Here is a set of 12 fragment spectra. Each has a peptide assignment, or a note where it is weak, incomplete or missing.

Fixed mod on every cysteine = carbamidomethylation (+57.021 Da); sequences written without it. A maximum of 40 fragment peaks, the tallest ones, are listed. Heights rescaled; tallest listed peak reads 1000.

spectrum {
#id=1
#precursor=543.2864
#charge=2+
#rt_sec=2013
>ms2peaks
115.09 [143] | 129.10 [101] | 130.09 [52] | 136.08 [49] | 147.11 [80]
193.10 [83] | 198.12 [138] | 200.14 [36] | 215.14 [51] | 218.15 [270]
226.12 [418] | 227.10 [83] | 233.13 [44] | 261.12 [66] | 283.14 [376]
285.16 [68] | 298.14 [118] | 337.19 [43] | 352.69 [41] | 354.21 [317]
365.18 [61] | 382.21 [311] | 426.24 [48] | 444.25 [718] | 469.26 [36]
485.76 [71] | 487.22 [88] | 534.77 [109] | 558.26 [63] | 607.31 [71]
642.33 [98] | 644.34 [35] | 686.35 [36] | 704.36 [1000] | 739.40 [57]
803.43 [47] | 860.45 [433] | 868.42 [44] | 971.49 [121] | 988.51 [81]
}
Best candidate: PQGVPYPEAK
Conf.: 99%
Calculated mass: 1084.5553 Da
Precursor error: +2.7 ppm
Backbone bonds with an ion: 8 of 9
Species: Homo sapiens
Measured neutral mass: 1084.558 Da
Order not fixed by the main ion series: P7-E8
Annotated peaks: 147.11: y_1; 218.15: y_2; 444.25: y_4; 607.31: y_5; 704.36: y_6; 352.69: y_6++; 803.43: y_7; 860.45: y_8; 988.51: y_9; 226.12: b_2; 283.14: b_3; 382.21: b_4; 642.33: b_6; 868.42: b_8; 129.10: y_1-H2O; 130.09: y_1-NH3; 200.14: y_2-H2O; 426.24: y_4-H2O; 686.35: y_6-H2O; 971.49: y_9-NH3; 485.76: y_9-H2O++; 365.18: b_4-NH3; 198.12: a_2; 354.21: a_4; 534.77: precursor-NH3++; 227.10: internal PE; 233.13: internal PY-CO; 261.12: internal PY; 285.16: internal QGV; 298.14: internal PEA; 487.22: internal PYPE; 558.26: internal PYPEA; 136.08: immonium Y

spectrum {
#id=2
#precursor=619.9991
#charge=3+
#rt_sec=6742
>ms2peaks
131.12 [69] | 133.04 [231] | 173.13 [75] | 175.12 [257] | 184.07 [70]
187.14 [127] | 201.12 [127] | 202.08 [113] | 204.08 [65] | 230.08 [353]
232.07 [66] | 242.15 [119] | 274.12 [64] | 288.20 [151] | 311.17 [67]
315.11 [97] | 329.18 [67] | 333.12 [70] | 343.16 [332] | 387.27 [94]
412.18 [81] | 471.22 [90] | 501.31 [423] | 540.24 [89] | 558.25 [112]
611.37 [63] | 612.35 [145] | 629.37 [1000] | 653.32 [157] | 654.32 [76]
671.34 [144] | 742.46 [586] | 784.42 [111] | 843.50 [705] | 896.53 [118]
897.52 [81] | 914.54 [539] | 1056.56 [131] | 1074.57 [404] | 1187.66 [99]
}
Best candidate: NDLQSLLCATLQNVLR
Conf.: 99%
Calculated mass: 1856.9778 Da
Precursor error: -1.3 ppm
Backbone bonds with an ion: 14 of 15
Species: Homo sapiens
Measured neutral mass: 1856.975 Da
Order not fixed by the main ion series: N1-D2
Annotated peaks: 175.12: y_1; 288.20: y_2; 387.27: y_3; 501.31: y_4; 629.37: y_5; 742.46: y_6; 843.50: y_7; 914.54: y_8; 1074.57: y_9; 1187.66: y_10; 230.08: b_2; 343.16: b_3; 471.22: b_4; 558.25: b_5; 671.34: b_6; 784.42: b_7; 612.35: y_5-NH3; 896.53: y_8-H2O; 897.52: y_8-NH3; 1056.56: y_9-H2O; 540.24: b_5-H2O; 653.32: b_6-H2O; 654.32: b_6-NH3; 202.08: a_2; 173.13: internal SL-CO; 201.12: internal SL; 204.08: internal CA-CO; 232.07: internal CA; 242.15: internal LQ; 274.12: internal LC; 311.17: internal LQS-H2O; 315.11: internal CAT-H2O; 329.18: internal LQS; 333.12: internal CAT; 133.04: immonium C(cam)

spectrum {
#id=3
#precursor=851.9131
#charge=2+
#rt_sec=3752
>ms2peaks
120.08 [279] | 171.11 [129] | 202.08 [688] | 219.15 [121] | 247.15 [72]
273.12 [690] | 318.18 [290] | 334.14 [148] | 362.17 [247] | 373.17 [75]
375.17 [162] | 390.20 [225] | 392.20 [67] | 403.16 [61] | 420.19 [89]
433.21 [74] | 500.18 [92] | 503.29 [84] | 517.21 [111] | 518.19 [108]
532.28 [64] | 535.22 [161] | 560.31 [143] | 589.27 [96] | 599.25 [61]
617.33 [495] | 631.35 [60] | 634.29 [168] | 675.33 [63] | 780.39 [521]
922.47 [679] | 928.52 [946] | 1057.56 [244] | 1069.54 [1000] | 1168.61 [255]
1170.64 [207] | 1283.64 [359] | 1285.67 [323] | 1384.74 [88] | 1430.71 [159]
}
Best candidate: SNAFDVFAAYGGLNEK
Conf.: 99%
Calculated mass: 1701.7999 Da
Precursor error: +6.9 ppm
Backbone bonds with an ion: 11 of 15
Species: Homo sapiens
Measured neutral mass: 1701.812 Da
Order not fixed by the main ion series: S1-N2, N14-K16
Annotated peaks: 390.20: y_3; 503.29: y_4; 560.31: y_5; 617.33: y_6; 780.39: y_7; 922.47: y_9; 1069.54: y_10; 1168.61: y_11; 1283.64: y_12; 1430.71: y_13; 202.08: b_2; 273.12: b_3; 420.19: b_4; 535.22: b_5; 634.29: b_6; 373.17: y_3-NH3; 403.16: b_4-NH3; 517.21: b_5-H2O; 518.19: b_5-NH3; 392.20: a_4; 171.11: internal GL; 219.15: internal VF-CO; 247.15: internal VF; 318.18: internal VFA; 334.14: internal AFD; 362.17: internal FDV; 433.21: internal AFDV; 120.08: immonium F

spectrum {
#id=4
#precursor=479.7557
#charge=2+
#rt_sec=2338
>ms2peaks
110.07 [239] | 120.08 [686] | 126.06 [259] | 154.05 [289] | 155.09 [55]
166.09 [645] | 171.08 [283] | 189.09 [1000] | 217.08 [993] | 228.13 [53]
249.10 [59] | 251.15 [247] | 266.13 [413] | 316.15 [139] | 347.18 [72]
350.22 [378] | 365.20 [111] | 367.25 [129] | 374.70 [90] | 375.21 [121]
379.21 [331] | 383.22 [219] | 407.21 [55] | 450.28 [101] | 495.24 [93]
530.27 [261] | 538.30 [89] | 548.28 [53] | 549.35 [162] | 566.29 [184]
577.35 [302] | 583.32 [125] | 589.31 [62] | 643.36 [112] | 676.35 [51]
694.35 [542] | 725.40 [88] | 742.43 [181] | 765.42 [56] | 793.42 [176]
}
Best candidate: SEVLHQVF
Conf.: 99%
Calculated mass: 957.4920 Da
Precursor error: +5.1 ppm
Backbone bonds with an ion: 6 of 7
Species: Homo sapiens
Measured neutral mass: 957.497 Da
Order not fixed by the main ion series: S1-E2
Annotated peaks: 166.09: y_1; 530.27: y_4; 643.36: y_5; 742.43: y_6; 217.08: b_2; 316.15: b_3; 566.29: b_5; 694.35: b_6; 793.42: b_7; 375.21: y_3-H2O; 725.40: y_6-NH3; 548.28: b_5-H2O; 676.35: b_6-H2O; 189.09: a_2; 538.30: a_5; 765.42: a_7; 228.13: internal QV; 251.15: internal LH; 266.13: internal HQ; 350.22: internal VLH; 365.20: internal HQV; 379.21: internal LHQ; 110.07: immonium H; 120.08: immonium F

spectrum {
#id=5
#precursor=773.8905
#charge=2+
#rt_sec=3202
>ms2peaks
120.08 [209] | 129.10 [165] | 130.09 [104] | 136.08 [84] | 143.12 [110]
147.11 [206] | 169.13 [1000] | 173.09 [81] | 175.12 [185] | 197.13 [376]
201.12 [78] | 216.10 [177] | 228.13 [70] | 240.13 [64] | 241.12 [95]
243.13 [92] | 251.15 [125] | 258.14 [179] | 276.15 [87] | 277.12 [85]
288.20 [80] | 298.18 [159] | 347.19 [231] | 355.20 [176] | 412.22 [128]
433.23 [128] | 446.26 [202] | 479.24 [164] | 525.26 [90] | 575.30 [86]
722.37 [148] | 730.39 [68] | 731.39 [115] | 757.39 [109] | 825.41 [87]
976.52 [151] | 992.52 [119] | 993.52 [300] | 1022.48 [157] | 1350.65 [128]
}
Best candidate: PVTNLN(deam)NAFEVAEK
Conf.: 60%
Lower-ranked matches: PVTNLNN(deam)AFEVAEK [35%]
Positional isomers that this scan does not fully resolve.
Species: Homo sapiens
Measured neutral mass: 1545.766 Da
Annotated peaks, taking the likeliest candidate: 147.11: y_1; 276.15: y_2; 347.19: y_3; 446.26: y_4; 575.30: y_5; 722.37: y_6; 1022.48: y_9; 1350.65: y_12; 197.13: b_2; 298.18: b_3; 412.22: b_4; 825.41: b_8; 129.10: y_1-H2O; 130.09: y_1-NH3; 258.14: y_2-H2O; 169.13: a_2; 201.12: internal VT; 216.10: internal TN; 228.13: internal NL; 277.12: internal FE; 120.08: immonium F

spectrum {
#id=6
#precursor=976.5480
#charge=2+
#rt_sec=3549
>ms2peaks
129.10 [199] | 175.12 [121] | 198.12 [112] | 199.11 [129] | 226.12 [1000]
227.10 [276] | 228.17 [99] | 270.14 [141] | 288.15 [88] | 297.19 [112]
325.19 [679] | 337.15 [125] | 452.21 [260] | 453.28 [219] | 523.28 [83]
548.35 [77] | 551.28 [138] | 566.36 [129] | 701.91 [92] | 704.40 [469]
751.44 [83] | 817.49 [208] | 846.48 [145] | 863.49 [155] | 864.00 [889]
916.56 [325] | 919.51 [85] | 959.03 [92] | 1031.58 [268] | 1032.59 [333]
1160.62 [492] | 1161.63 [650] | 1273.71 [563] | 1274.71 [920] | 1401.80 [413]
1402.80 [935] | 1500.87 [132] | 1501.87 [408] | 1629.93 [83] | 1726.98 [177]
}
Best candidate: PEPQVKLEDVLPLAFTR
Conf.: 99%
Calculated mass: 1951.0779 Da
Precursor error: +1.8 ppm
Backbone bonds with an ion: 10 of 16
Species: Homo sapiens
Measured neutral mass: 1951.081 Da
Order not fixed by the main ion series: P1-E2, P3-Q4, P12-T16
Annotated peaks: 175.12: y_1; 704.40: y_6; 817.49: y_7; 916.56: y_8; 1031.58: y_9; 1160.62: y_10; 1273.71: y_11; 1401.80: y_12; 1500.87: y_13; 863.49: y_15++; 227.10: b_2; 452.21: b_4; 551.28: b_5; 199.11: a_2; 523.28: a_5; 325.19: internal PQV; 453.28: internal PQVK; 566.36: internal PQVKL; 1032.59: y_9 isotope; 1161.63: y_10 isotope

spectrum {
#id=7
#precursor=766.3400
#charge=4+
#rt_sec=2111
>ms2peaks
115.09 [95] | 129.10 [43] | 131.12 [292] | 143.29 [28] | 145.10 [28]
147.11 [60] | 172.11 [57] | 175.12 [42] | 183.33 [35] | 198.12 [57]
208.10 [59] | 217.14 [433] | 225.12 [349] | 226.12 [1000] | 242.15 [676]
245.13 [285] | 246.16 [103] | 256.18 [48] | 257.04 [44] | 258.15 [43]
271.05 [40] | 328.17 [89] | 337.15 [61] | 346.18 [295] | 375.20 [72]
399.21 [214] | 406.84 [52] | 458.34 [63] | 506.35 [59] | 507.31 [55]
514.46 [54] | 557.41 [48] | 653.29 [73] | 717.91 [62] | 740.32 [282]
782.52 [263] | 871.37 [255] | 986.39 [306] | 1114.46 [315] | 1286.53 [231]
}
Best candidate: DCQELSLWINEKM(ox)LTAQDMSYDEAR
Conf.: 90%
Calculated mass: 3061.3467 Da
Precursor error: -5.2 ppm
Backbone bonds with an ion: 9 of 24
Species: Homo sapiens
Measured neutral mass: 3061.331 Da
Order not fixed by the main ion series: D1-L14, T15-A16, Y21-D22
Annotated peaks: 175.12: y_1; 246.16: y_2; 375.20: y_3; 653.29: y_5; 740.32: y_6; 871.37: y_7; 986.39: y_8; 1114.46: y_9; 1286.53: y_11

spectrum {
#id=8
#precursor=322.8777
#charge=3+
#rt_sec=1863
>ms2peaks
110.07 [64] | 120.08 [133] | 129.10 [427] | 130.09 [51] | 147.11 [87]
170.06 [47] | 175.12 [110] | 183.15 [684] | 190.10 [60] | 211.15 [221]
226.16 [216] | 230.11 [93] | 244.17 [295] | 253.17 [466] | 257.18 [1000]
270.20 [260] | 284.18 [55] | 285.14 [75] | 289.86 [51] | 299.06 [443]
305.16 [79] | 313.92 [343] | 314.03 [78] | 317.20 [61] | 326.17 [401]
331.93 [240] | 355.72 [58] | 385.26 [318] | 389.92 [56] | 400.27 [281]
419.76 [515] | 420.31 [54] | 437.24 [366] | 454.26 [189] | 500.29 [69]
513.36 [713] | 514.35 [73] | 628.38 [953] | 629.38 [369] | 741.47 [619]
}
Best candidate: KPLDLRPK
Conf.: 99%
Calculated mass: 965.6022 Da
Precursor error: +9.4 ppm
Backbone bonds with an ion: 7 of 7
Species: Homo sapiens
Measured neutral mass: 965.611 Da
Order not fixed by the main ion series: none
Annotated peaks: 147.11: y_1; 244.17: y_2; 400.27: y_3; 513.36: y_4; 257.18: y_4++; 628.38: y_5; 741.47: y_6; 419.76: y_7++; 226.16: b_2; 454.26: b_4; 129.10: y_1-H2O; 130.09: y_1-NH3; 437.24: b_4-NH3; 317.20: precursor-NH3+++; 183.15: internal PL-CO; 211.15: internal PL; 270.20: internal LR; 326.17: internal PLD

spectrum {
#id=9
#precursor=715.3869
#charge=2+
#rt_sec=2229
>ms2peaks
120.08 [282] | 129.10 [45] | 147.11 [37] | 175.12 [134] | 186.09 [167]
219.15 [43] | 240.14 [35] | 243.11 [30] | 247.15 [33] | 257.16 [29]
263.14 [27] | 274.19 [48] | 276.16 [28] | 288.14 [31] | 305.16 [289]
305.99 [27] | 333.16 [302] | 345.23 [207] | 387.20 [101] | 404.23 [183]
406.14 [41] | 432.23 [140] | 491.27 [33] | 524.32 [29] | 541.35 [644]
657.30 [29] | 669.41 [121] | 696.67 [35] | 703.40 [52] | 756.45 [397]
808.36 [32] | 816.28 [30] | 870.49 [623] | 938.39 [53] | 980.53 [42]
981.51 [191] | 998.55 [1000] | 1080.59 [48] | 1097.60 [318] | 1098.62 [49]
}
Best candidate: GGAFVQNSQPVAVR
Conf.: 99%
Calculated mass: 1428.7474 Da
Precursor error: +8.3 ppm
Backbone bonds with an ion: 10 of 13
Species: Homo sapiens
Measured neutral mass: 1428.759 Da
Order not fixed by the main ion series: G1-A3, P10-V11
Annotated peaks: 175.12: y_1; 274.19: y_2; 345.23: y_3; 541.35: y_5; 669.41: y_6; 756.45: y_7; 870.49: y_8; 998.55: y_9; 1097.60: y_10; 186.09: b_3; 333.16: b_4; 432.23: b_5; 257.16: y_2-NH3; 524.32: y_5-NH3; 980.53: y_9-H2O; 981.51: y_9-NH3; 491.27: y_9-NH3++; 1080.59: y_10-NH3; 657.30: b_7-NH3; 305.16: a_4; 404.23: a_5; 219.15: internal FV-CO; 243.11: internal QN; 247.15: internal FV; 120.08: immonium F

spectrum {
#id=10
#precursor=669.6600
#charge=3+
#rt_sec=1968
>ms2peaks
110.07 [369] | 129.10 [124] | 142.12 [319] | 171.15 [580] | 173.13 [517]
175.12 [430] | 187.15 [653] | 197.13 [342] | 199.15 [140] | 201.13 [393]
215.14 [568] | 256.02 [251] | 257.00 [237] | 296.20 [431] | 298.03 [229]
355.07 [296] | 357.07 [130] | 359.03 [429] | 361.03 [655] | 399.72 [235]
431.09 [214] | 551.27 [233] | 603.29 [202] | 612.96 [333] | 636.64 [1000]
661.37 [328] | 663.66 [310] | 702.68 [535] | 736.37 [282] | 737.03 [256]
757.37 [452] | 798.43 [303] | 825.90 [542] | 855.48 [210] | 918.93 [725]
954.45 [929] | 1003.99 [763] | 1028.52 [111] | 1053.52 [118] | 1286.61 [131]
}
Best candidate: VAGEHNIEETEHTEQKR
Conf.: 99%
Calculated mass: 2005.9453 Da
Precursor error: +6.4 ppm
Backbone bonds with an ion: 9 of 16
Species: Homo sapiens
Measured neutral mass: 2005.958 Da
Order not fixed by the main ion series: G3-E4, N6-I7, T10-E11, T13-K16
Annotated peaks: 175.12: y_1; 661.37: y_5; 798.43: y_6; 399.72: y_6++; 1028.52: y_8; 1286.61: y_10; 757.37: y_12++; 825.90: y_13++; 918.93: y_15++; 612.96: y_15+++; 954.45: y_16++; 636.64: y_16+++; 663.66: precursor-H2O+++; 1003.99: precursor++; 110.07: immonium H

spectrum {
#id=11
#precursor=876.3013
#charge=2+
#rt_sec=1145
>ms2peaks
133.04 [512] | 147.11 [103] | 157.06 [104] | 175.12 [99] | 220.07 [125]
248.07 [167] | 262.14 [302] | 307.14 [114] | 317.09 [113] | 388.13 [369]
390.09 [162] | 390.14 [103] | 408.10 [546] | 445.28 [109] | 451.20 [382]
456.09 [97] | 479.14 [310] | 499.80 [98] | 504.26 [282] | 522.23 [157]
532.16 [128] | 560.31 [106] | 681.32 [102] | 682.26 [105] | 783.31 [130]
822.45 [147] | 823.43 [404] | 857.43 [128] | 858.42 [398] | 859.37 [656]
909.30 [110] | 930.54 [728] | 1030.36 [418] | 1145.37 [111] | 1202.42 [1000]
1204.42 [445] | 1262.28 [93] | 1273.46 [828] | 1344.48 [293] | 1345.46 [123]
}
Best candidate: CSCAAGDSCTCAGSCK
Conf.: 99%
Calculated mass: 1750.5837 Da
Precursor error: +2.5 ppm
Backbone bonds with an ion: 10 of 15
Species: Homo sapiens
Measured neutral mass: 1750.588 Da
Order not fixed by the main ion series: C1-S2, G6-C9, G13-S14
Annotated peaks: 147.11: y_1; 307.14: y_2; 451.20: y_4; 522.23: y_5; 682.26: y_6; 783.31: y_7; 1202.42: y_11; 1273.46: y_12; 1344.48: y_13; 248.07: b_2; 408.10: b_3; 479.14: b_4; 390.09: b_3-H2O; 532.16: b_5-H2O; 133.04: a_1; 220.07: a_2; 390.14: internal SCAA

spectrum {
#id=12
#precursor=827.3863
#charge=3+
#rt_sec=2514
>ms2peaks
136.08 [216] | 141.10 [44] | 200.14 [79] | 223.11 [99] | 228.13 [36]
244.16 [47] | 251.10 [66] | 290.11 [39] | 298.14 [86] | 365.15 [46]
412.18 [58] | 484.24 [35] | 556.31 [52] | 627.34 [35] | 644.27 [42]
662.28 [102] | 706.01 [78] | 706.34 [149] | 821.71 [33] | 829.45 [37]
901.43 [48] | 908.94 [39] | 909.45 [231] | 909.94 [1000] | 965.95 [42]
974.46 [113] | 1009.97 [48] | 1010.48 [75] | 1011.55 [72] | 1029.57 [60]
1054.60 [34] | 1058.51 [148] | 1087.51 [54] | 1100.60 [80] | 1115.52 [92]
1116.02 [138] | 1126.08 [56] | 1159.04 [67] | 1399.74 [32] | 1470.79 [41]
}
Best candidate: YSGGPAEPASRPPWVTDDSFSQ(deam)K
Conf.: 90%
Calculated mass: 2479.1292 Da
Precursor error: +3.2 ppm
Backbone bonds with an ion: 6 of 22
Species: Homo sapiens
Measured neutral mass: 2479.137 Da
Order not fixed by the main ion series: P8-K23
Annotated peaks: 909.94: y_16++; 974.46: y_17++; 1009.97: y_18++; 1058.51: y_19++; 1115.52: y_21++; 1159.04: y_22++; 251.10: b_2; 365.15: b_4; 662.28: b_7; 965.95: y_17-NH3++; 290.11: b_3-H2O; 644.27: b_7-H2O; 223.11: a_2; 821.71: precursor-NH3+++; 298.14: internal PAE; 136.08: immonium Y; 1010.48: y_18++ isotope; 1116.02: y_21++ isotope

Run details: This one is from Homo sapiens. Method used for fragmentation: HCD.